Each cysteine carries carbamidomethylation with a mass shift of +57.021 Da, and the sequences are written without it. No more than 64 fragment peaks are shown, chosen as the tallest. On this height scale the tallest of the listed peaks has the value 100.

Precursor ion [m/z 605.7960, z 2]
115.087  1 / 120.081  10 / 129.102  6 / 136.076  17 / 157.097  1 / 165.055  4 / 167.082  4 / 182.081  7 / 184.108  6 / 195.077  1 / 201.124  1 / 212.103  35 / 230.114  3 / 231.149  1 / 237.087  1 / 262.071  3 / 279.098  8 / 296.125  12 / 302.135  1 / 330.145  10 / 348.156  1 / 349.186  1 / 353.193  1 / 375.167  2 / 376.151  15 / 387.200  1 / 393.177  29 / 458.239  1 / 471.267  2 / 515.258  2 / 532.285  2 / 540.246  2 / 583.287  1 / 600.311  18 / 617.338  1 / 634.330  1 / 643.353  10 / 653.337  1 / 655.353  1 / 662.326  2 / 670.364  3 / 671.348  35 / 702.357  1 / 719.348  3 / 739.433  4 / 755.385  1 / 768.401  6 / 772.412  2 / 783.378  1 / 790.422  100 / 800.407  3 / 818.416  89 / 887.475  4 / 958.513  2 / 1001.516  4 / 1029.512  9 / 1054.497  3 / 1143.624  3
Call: GVGRTEAFPNY
Reliability: very high, 99%
Next best: none
Modifications: none
Molecular formula: C54H79N15O17
Theoretical neutral mass: 1209.5778 Da
Error: -0.3 ppm
Matched intensity: 88%
Bonds covered: 7 of 10
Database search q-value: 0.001
Taxon: Caenorhabditis elegans
Specificity: one end was not made by the enzyme
Order not shown by the fragments: G1-V2, G3-T5
What each peak is: 120.081 immonium F | 129.102 a(2) | 136.076 immonium Y | 157.097 b(2) | 182.081 y(1) | 184.108 internal-PN-CO | 212.103 internal-PN | 279.098 y(2)-NH3 | 296.125 y(2) | 302.135 internal-TEA | 330.145 internal-EAF-H2O | 348.156 internal-EAF | 353.193 b(4)-NH3 | 375.167 y(3)-H2O | 376.151 y(3)-NH3 | 387.200 internal-RTE | 393.177 y(3) | 458.239 b(9)²⁺ | 471.267 b(5) | 515.258 b(10)²⁺ | 540.246 y(4) | 583.287 b(6)-NH3 | 600.311 b(6) | 643.353 a(7) | 653.337 b(7)-H2O | 671.348 b(7) | 790.422 a(8) | 800.407 b(8)-H2O | 818.416 b(8) | 1001.516 a(10) | 1029.512 b(10) | 1054.497 y(9)

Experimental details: Taxonomy: Caenorhabditis elegans. Protease used: chymotrypsin.